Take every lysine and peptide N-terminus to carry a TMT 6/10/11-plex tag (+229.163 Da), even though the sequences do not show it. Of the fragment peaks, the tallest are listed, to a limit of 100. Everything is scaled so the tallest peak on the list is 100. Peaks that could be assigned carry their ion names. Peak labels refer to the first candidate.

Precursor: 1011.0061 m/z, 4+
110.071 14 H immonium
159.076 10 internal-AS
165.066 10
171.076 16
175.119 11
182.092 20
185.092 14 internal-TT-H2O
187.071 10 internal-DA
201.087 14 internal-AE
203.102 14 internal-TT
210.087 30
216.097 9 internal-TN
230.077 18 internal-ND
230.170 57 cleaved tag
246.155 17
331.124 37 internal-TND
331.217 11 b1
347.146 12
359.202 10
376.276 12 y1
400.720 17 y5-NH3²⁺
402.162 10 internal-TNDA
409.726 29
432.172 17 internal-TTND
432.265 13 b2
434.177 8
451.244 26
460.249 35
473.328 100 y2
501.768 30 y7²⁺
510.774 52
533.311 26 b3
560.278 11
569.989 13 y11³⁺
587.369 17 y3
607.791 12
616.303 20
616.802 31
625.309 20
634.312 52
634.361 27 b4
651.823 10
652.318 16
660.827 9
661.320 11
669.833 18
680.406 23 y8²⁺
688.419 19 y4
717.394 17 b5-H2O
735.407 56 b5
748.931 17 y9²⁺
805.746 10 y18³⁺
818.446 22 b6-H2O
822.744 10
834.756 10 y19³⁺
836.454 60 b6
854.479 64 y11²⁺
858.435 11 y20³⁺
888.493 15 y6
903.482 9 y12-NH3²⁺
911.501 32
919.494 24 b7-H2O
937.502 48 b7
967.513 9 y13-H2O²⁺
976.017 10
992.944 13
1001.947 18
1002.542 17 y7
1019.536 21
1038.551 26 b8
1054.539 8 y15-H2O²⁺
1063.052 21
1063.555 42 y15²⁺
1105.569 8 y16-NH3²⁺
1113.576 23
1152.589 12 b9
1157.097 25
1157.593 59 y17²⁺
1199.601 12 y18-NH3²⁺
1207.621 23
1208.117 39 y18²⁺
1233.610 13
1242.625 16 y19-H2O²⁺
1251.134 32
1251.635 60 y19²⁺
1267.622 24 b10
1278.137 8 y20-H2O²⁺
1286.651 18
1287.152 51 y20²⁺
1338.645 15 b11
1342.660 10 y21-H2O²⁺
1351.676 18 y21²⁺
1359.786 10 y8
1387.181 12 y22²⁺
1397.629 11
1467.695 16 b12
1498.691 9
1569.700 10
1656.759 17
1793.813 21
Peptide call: TTTTTTTTNDAEASTSTSSEN[Deamidated]PNHKNAETNPK at M+1, highly likely
Elemental formula: C156[13C]12H274N43[15N]3O68 | Share of listed intensity explained: 63% | Measured neutral mass: 4039.995 Da (M+1 peak)

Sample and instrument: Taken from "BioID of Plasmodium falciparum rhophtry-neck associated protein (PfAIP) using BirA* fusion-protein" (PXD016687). Material from Plasmodium falciparum was analysed. The sample was digested using trypsin.